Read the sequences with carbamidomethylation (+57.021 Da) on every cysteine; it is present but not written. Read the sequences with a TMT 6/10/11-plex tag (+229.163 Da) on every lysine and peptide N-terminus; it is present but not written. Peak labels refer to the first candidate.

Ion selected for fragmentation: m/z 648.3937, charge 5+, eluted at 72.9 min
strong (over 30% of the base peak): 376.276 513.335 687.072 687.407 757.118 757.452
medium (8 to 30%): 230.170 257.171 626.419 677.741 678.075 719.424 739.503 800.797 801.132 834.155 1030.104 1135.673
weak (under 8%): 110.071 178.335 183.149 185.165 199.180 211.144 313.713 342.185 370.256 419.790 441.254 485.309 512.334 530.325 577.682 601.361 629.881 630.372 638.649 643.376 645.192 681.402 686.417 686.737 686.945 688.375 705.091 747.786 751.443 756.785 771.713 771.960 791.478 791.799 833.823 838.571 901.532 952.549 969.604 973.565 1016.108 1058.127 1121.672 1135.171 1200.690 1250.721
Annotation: 376.276 y1 +K; 513.335 y2 +H; 257.171 y2++; 626.419 y3 +I; 313.713 y3++; 739.503 y4 +I; 370.256 y4++; 838.571 y5 +V; 419.790 y5++; 969.604 y6 +M; 485.309 y6++; 688.375 b4; 530.325 b8+++; 577.682 b10+++ +AA; 901.532 b11++ +A; 601.361 b11+++; 630.372 b12+++ +S; 973.565 b13++ +G; 1030.104 b14++ +L; 687.072 b14+++; 719.424 b15+++ +P; 1135.171 b16++ +L; 757.118 b16+++; 1200.690 b17++ +M; 800.797 b17+++; 833.823 b18+++ +V; 183.149 internal-LP-CO; 211.144 internal-LP; 342.185 internal-PLM; 441.254 internal-PLMV; 110.071 immonium H; 230.170 whole tag; 687.407 b14+++ isotope; 757.452 b16+++ isotope; 801.132 b17+++ isotope; 1135.673 b16++ isotope
Leading candidate: TLEDGKKEAAASGLPLMVIIHK (confidence 0.99)
Calculated mass: 3236.9342 Da; Error: -0.6 ppm; Measured neutral mass: 3236.932 Da

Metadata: The analysed material came from Homo sapiens. Experimental condition: material: cultured cells. Proteins were cut into peptides with trypsin. Acquisition: HCD on Orbitrap Fusion Lumos.